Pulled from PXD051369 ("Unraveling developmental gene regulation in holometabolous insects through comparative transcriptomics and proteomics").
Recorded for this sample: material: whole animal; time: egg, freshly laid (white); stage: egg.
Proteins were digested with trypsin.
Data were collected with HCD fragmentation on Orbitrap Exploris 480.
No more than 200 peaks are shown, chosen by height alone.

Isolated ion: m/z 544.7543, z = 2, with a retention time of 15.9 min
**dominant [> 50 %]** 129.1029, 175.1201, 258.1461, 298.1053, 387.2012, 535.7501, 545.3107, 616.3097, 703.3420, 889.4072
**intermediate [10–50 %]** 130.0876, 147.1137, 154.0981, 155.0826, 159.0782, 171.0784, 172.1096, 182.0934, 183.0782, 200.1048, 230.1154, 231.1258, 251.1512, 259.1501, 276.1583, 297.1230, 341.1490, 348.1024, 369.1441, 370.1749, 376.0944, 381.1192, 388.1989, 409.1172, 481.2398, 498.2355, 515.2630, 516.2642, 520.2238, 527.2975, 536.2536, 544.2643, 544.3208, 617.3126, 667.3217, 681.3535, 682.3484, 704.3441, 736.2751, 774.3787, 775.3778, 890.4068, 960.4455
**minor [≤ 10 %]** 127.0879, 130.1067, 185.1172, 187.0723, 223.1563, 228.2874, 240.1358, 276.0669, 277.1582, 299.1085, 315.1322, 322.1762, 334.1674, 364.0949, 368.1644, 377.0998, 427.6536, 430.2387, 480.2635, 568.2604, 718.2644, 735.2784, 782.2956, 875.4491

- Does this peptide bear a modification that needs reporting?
  The answer is no.

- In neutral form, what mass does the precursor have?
  Evaluating 2 × (m/z − 1.00728) gives 1087.494 Da.

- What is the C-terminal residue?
  R, arginine.

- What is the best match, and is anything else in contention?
  QADASTQPDR
Match confidence: secure

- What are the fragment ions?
  159.0782 = AS internal; 172.1096 = a2; 175.1201 = y1; 182.0934 = b2-H2O; 183.0782 = b2-NH3; 187.0723 = AD internal; 200.1048 = b2; 230.1154 = TQ internal; 297.1230 = b3-H2O; 298.1053 = b3-NH3; 299.1085 = b3-NH3 isotope; 315.1322 = b3; 341.1490 = QPD internal; 369.1441 = b4-NH3; 370.1749 = y3-NH3; 387.2012 = y3; 498.2355 = y4-NH3; 515.2630 = y4; 516.2642 = y4 isotope; 535.7501 = prec-H2O++; 536.2536 = prec-H2O++ isotope; 616.3097 = y5; 617.3126 = y5 isotope; 703.3420 = y6; 704.3441 = y6 isotope; 774.3787 = y7; 775.3778 = y7 isotope; 889.4072 = y8; 890.4068 = y8 isotope; 960.4455 = y9

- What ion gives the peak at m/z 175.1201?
  It is y1 at m/z 175.1201: the last residue (R), charge 1+.

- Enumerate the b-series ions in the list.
  b2 and b3.